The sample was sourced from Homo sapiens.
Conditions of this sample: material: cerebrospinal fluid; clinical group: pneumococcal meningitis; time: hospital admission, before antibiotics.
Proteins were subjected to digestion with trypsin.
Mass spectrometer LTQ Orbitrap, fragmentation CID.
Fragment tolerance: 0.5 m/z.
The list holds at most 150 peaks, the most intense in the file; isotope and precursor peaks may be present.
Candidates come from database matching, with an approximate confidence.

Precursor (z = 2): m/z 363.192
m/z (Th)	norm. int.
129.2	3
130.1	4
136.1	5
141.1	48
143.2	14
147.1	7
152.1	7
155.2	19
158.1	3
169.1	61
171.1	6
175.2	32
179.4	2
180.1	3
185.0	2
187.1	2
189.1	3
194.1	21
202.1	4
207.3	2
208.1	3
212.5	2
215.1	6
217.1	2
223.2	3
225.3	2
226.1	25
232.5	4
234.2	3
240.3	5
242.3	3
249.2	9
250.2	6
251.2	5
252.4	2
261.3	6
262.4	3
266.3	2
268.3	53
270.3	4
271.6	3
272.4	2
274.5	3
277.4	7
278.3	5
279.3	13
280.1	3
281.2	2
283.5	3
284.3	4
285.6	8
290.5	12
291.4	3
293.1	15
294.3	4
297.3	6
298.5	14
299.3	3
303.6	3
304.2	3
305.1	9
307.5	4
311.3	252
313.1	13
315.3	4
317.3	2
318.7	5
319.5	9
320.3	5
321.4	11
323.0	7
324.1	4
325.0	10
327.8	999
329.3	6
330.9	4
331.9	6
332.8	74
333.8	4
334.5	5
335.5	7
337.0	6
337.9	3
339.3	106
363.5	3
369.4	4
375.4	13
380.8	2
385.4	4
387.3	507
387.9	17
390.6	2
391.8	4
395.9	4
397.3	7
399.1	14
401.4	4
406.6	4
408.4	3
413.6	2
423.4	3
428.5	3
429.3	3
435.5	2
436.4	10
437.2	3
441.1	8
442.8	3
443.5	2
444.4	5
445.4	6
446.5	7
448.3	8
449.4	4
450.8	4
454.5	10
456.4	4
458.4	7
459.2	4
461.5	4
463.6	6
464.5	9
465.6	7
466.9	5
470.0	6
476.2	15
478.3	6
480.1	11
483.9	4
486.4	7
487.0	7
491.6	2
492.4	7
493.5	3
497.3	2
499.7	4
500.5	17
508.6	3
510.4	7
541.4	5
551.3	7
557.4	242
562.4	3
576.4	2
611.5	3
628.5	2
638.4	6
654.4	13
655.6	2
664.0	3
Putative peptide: LPGAPDR [moderate] or APTPSPR [very weak]
More than one sequence is compatible with the scan.
Observed mass: 724.369 Da
Marked peaks, assuming the first:
y1: 175.2
y3: 387.3
b3: 268.3
b4: 339.3
b2-NH3: 194.1
a4: 311.3